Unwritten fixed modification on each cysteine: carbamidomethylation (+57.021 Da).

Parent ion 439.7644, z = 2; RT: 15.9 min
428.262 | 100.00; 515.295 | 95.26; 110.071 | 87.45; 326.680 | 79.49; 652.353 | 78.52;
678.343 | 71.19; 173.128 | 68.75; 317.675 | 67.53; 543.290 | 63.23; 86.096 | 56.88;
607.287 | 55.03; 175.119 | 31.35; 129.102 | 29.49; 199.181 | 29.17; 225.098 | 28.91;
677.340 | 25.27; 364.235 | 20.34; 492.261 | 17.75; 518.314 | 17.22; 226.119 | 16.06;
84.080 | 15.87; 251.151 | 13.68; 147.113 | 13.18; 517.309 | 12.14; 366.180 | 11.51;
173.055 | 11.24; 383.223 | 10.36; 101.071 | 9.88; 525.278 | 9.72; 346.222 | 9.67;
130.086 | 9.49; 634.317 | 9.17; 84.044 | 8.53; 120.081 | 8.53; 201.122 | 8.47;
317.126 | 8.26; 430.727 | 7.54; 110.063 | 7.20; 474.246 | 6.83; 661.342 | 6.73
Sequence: LLHSPGVR
How sure: near certain
Mods: none | Elemental formula: C39H67N13O10 | Theoretical neutral mass: 877.5134 Da | Share of listed intensity explained: 57% | Species: Toxoplasma gondii | Measured neutral mass: 877.514 Da | Residues whose order the peaks leave open: P5-V7
Identified fragments: 86.096 -> immonium L/I, 110.071 -> immonium H, 175.119 -> y1, 199.181 -> a2, 225.098 -> int. HS, 251.151 -> int. LH, 317.675 -> y6-H2O++, 326.680 -> y6++, 346.222 -> b3-H2O, 364.235 -> b3, 383.223 -> y7++, 428.262 -> y4, 515.295 -> y5, 652.353 -> y6

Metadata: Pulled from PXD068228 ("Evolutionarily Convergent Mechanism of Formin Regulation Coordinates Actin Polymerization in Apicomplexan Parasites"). Species: Toxoplasma gondii ME49. Sample conditions: strain: ME49; extract: in-gel tryptic digest. Protease used: trypsin. The peptides were measured on Orbitrap Eclipse.